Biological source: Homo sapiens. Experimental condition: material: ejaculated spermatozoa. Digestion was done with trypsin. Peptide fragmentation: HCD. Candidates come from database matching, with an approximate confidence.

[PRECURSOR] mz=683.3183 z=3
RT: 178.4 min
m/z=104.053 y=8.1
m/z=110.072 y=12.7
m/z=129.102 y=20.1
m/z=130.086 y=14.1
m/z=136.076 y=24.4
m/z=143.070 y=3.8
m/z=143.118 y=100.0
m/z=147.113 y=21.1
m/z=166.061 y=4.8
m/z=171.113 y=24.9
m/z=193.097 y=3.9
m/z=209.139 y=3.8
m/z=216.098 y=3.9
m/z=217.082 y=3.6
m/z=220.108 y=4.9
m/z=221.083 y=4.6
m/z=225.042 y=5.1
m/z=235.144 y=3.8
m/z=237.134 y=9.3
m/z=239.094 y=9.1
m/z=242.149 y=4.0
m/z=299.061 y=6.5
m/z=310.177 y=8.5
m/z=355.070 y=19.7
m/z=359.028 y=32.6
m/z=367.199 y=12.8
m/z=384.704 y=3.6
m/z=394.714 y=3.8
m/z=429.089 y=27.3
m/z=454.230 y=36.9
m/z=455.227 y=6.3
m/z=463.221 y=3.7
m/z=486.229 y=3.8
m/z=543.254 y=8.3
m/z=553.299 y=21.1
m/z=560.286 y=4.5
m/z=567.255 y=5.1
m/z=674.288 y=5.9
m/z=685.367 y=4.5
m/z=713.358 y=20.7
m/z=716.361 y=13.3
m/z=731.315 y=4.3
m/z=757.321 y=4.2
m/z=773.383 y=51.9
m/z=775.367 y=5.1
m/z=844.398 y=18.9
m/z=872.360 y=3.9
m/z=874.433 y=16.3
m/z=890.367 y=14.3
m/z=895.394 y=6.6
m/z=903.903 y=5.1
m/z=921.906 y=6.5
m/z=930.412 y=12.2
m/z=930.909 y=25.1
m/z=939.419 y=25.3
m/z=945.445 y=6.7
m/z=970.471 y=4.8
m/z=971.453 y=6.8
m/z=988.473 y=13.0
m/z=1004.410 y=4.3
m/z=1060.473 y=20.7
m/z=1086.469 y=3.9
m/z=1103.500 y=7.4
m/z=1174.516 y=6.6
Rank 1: GIAGREEMTDNTGYVSGYK (prob. 99%)
Molecular formula: C86H134N24O32S; Explained intensity: 72%; Protein: Tubulin polymerization-promoting protein family member 2 (TPPP2, P59282)
Assignments:
104.053: Imm-M
129.102: y1-H2O
130.086: y1-NH3
136.076: Imm-Y
143.118: a2
147.113: y1
171.113: b2
216.098: internal NT
217.082: internal TD
242.149: b3
310.177: y2
367.199: y3
454.230: y4
486.229: y9-NH3^2+
543.254: y10-H2O^2+
553.299: y5
685.367: a7
713.358: b7
716.361: y6
773.383: y7
844.398: b8
874.433: y8
895.394: y16-NH3^2+
903.903: y16^2+
930.412: y17-H2O^2+
930.909: y17-NH3^2+
939.419: y17^2+
945.445: b9
970.471: y9-H2O
971.453: y9-NH3
988.473: y9
1060.473: b10
1086.469: y10-NH3
1103.500: y10
1174.516: b11